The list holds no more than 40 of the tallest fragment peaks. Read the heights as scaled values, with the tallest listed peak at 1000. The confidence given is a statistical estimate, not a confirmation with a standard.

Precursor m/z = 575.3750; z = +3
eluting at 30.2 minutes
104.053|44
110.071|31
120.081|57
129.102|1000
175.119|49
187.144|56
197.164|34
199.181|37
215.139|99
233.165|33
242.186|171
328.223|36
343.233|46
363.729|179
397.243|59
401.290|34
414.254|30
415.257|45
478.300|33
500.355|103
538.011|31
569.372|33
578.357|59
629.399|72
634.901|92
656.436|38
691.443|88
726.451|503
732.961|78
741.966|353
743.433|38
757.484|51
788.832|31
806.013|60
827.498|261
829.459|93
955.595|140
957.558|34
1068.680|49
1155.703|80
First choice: LKTLLSLKTPEVIIR (99%)
Monoisotopic mass: 1723.0971 Da; Error: +3.5 ppm; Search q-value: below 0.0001; From protein: DNA-directed RNA polymerase subunit beta' (rpoC, B2UQY1); Location: 283-297; Taxon: Akkermansia muciniphila
Fragment ions:
726.45 y6+
741.97 y13++
827.50 y7+
363.73 y6++
242.19 b2+
955.60 y8+
500.36 y4+
215.14 TL internal
634.90 y11++
691.44 y12++
1155.70 y10+
732.96 y13-H2O++
629.40 y5+
806.01 y14++
578.36 y10++
187.14 TL-CO internal
1068.68 y9+
175.12 y1+
343.23 b3+
415.26 TLLS internal
656.44 b6+
328.22 TLL internal
401.29 y3+
478.30 y8++
569.37 precursor-H2O+++
414.25 y7++

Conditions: Organism of origin: Akkermansia muciniphila ATCC BAA-835. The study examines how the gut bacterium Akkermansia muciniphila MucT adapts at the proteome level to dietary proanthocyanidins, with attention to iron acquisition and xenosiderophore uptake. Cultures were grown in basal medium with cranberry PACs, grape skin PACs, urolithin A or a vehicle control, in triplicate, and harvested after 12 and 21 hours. Conditions of this sample: strain: MucT (ATCC BAA-835); material: cells; medium: basal medium; treatment: vehicle control; time: 12 h. Protease: trypsin. MS/MS on Orbitrap Exploris 480, fragmentation by HCD.